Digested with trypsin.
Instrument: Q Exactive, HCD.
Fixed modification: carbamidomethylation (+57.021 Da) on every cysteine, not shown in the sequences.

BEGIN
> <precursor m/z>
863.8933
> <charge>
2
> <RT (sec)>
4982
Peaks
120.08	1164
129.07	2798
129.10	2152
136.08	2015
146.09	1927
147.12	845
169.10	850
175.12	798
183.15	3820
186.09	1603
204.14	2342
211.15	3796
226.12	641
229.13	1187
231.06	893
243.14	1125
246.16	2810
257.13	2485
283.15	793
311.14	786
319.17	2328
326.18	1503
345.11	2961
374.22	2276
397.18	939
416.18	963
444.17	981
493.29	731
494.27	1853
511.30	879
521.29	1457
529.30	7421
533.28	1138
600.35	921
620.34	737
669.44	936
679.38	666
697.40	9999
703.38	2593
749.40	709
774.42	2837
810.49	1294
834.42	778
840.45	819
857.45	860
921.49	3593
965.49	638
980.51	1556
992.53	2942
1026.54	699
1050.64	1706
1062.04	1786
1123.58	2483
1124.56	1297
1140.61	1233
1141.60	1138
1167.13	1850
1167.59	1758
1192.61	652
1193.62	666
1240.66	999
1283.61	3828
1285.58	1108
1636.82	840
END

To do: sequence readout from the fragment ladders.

With m/z 863.8933 and charge 2+, the precursor has a neutral mass of 1725.772 Da.

Take water plus a proton (19.018) as the start and read the y series from the C-terminus:
y1 175.12: +156.10 = R
y2 246.16: +71.04 = A
y ion 533.28: +287.12 = a gap that fits T + W (order open)
y ion 703.38: +170.10 = a gap that fits A + V, or G + L/I (order open)
y ion 774.42: +71.04 = A
y ion 921.49: +147.07 = F
y ion 992.53: +71.04 = A
y ion 1123.58: +131.05 = M
y ion 1283.61: +160.03 = C(+57.02)
Remainder from the last y ion to MH+: 443.17 = an unread stretch

b series, N-terminal end first, starting from the mass of a proton (1.007):
b2 231.06: +230.05 = tentatively D + D
b3 345.11: +114.05 = N
b4 444.17: +99.06 = V

The steps fix [gap 230.05]NVCMAFA[gap 170.10][gap 287.12]AR, where a mass stands for residues that they leave open.

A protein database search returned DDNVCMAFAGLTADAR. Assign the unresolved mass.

The gap of 230.05 is DD, calculated 230.054.
The gap of 170.10 is GL, calculated 170.106.
The gap of 287.12 is TAD, calculated 287.112.
Peptide mass: 1725.745 Da (calculated).

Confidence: 99%
Fragment ions:
120.08 imm F
175.12 y1
229.13 y2-NH3
231.06 b2
246.16 y2
345.11 b3
416.18 a4
444.17 b4
533.28 y5
703.38 y7
774.42 y8
921.49 y9
992.53 y10
1123.58 y11
1283.61 y12